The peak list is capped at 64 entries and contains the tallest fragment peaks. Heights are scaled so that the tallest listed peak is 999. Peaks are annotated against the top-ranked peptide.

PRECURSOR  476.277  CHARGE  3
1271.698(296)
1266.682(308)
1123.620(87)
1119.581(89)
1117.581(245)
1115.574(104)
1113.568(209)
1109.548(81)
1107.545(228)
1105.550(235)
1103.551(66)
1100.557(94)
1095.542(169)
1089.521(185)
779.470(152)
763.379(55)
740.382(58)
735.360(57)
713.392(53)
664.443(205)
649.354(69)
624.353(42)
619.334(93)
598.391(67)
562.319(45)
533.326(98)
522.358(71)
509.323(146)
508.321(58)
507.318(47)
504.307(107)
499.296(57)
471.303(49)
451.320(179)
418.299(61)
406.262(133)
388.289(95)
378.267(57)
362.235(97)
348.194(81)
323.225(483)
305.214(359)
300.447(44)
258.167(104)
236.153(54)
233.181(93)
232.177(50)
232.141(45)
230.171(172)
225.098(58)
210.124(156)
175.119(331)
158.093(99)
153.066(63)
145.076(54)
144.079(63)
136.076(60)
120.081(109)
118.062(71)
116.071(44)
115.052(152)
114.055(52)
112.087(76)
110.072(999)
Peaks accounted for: immonium R-NH3 = 112.087, y1-NH3+ = 158.093, y1+ = 175.119, y2+ = 232.141, cleaved tag = 305.214, b1+ = 418.299, b2+ = 533.326, y3+ = 664.443, b4+ = 763.379, y4+ = 779.470
Possible identities:
1) (+304.21)-IDDDK(+304.21)GR - high, 90%
Taxon: Homo sapiens
Neutral mass: 1425.809 Da

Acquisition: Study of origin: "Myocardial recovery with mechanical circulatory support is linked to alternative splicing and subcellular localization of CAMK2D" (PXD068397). The sample analysed here came from Homo sapiens. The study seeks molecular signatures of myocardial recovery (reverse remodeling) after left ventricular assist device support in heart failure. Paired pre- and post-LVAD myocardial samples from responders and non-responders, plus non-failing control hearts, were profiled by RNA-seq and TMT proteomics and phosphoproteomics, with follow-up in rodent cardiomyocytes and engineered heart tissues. Enzymatic digestion was performed using trypsin. Source instrument: Q Exactive HF-X. Processing: isotope clusters collapsed and converted to charge 1; other peaks left as measured.